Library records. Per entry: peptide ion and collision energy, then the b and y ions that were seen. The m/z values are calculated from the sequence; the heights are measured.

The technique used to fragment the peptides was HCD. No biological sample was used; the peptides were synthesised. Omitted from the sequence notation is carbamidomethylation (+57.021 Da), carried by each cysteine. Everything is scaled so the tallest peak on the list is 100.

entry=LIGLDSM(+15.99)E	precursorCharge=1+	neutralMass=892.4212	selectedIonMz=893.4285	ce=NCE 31
Peak	m/z (Th)	INTENSITY %	label
1	227.175	48	b2
2	284.197	85	b3
3	295.096	100	y2
4	382.128	55	y3
5	497.155	37	y4
6	512.308	30	b5
7	667.260	48	y6

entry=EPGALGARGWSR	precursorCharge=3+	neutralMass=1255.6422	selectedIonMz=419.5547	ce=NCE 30
Peak	m/z (Th)	INTENSITY %	label
1	175.119	5	y1
2	331.180	2	y5(2+)
3	366.699	5	y6(2+)
4	395.209	84	y7(2+)
5	451.751	70	y8(2+)
6	487.270	10	y9(2+)
7	505.252	8	y4
8	515.781	100	y10(2+)
9	564.307	3	y11(2+)

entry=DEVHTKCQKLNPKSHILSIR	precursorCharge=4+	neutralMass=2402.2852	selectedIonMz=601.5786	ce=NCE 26
Peak	m/z (Th)	INTENSITY %	label
1	175.119	15	y1
2	245.077	54	b2
3	344.145	8	b3
4	369.735	15	y6(2+)
5	375.235	15	y3
6	413.251	31	y7(2+)
7	481.204	15	b4
8	488.319	77	y4
9	525.825	23	y9(2+)
10	526.940	31	b13(3+)
11	555.951	8	b14(3+)
12	563.769	31	b9(2+)
13	565.323	23	y14(3+)
14	582.846	23	y10(2+)
15	608.021	23	y15(3+)
16	620.311	23	b10(2+)
17	639.332	85	b16(3+)
18	641.703	77	y16(3+)
19	677.026	15	b17(3+)
20	687.390	100	y17(3+)
21	703.436	15	y12(2+)
22	720.413	31	y18(3+)
23	825.494	23	y7

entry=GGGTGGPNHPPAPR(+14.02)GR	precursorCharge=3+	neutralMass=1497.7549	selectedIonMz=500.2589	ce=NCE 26
Peak	m/z (Th)	INTENSITY %	label
1	115.050	3	b2
2	172.072	5	b3
3	273.119	8	b4
4	330.141	1	b5
5	334.204	2	y6(2+)
6	382.730	47	y7(2+)
7	387.162	1	b6
8	451.259	8	y8(2+)
9	508.281	3	y9(2+)
10	556.807	43	y10(2+)
11	585.318	37	y11(2+)
12	613.829	100	y12(2+)
13	664.353	12	y13(2+)
14	692.863	8	y14(2+)
15	735.317	8	b9
16	764.453	1	y7

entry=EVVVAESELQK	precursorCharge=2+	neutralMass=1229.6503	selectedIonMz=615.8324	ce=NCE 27
Peak	m/z (Th)	INTENSITY %	label
1	147.113	4	y1
2	229.118	47	b2
3	275.171	5	y2
4	328.187	30	b3
5	388.255	5	y3
6	427.255	6	b4
7	452.243	5	y8(2+)
8	498.292	3	b5
9	501.777	4	y9(2+)
10	517.298	4	y4
11	604.330	18	y5
12	733.373	34	y6
13	804.410	100	y7
14	903.478	67	y8
15	1002.547	40	y9

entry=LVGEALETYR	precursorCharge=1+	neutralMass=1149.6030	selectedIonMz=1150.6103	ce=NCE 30
Peak	m/z (Th)	INTENSITY %	label
1	175.119	72	y1
2	213.160	6	b2
3	338.182	18	y2
4	399.224	8	b4
5	439.230	68	y3
6	470.261	27	b5
7	568.273	11	y4
8	583.345	13	b6
9	681.357	11	y5
10	712.388	10	b7
11	752.394	100	y6
12	813.435	9	b8
13	938.458	9	y8

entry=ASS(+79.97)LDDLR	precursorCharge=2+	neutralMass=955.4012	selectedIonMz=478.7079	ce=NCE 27
Peak	m/z (Th)	INTENSITY %	label
1	159.076	22	b2
2	175.119	15	y1
3	288.203	72	y2
4	326.075	6	b3
5	403.230	21	y3
6	443.189	7	y7(2+)
7	518.257	100	y4
8	631.341	38	y5
9	669.213	2	b6
10	798.339	26	y6
11	885.371	4	y7

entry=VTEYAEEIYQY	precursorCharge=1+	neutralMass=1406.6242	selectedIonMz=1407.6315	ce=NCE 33
Peak	m/z (Th)	INTENSITY %	label
1	182.081	6	y1
2	201.123	36	b2
3	310.140	18	y2
4	330.166	68	b3
5	473.203	15	y3
6	564.266	64	b5
7	693.309	77	b6
8	822.352	100	b7
9	935.436	22	b8